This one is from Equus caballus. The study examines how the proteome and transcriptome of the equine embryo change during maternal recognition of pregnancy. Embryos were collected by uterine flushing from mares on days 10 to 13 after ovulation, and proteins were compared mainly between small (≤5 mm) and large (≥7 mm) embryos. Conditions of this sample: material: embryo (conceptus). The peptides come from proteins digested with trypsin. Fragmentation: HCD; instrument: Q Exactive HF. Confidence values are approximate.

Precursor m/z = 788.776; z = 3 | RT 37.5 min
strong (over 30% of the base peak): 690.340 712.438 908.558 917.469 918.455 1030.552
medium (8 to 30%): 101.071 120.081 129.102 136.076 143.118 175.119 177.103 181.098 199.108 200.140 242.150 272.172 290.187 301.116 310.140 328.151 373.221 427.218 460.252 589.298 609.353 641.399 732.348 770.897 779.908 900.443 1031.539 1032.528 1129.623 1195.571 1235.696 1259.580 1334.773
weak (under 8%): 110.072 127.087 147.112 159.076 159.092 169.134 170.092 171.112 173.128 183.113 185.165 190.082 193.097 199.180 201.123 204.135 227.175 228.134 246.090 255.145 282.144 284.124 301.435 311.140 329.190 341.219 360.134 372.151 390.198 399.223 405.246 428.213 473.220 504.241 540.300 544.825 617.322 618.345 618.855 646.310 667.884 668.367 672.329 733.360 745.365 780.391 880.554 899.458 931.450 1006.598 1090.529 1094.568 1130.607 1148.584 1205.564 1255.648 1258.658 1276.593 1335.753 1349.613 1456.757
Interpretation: KGIQTIAPVPTEVIQVTESTPR - secure
Chemical formula: C104H178N28O34 | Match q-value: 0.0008
Marked peaks: b9 (908.56), y6 (690.34), y8 (917.47), y9 (1030.55), b7 (712.44), internal-PTE-H2O (310.14), internal-PTE (328.15), y4 (460.25), y2 (272.17), internal-PT-H2O (181.10), internal-VPTE (427.22), y5 (589.30), b6 (641.40), b12-H2O++ (609.35), b12 (1235.70), y1 (175.12), internal-IQ (242.15), y3 (373.22), y8-NH3 (900.44), imm. Q (101.07), internal-PT (199.11), internal-QV-CO (200.14), b13 (1334.77), y10 (1129.62), internal-GI-CO (143.12), y8-H2O (899.46), y2-NH3 (255.15), internal-QV (228.13), b12++ (618.35), internal-GI (171.11), b11-H2O++ (544.83), internal-VT (201.12), b8++ (405.25), b13++ (667.88), internal-PTEVI (540.30), y13 (1456.76), internal-VT-CO (173.13), y11 (1258.66), internal-VT-H2O (183.11), internal-VIQ (341.22), y6-H2O (672.33)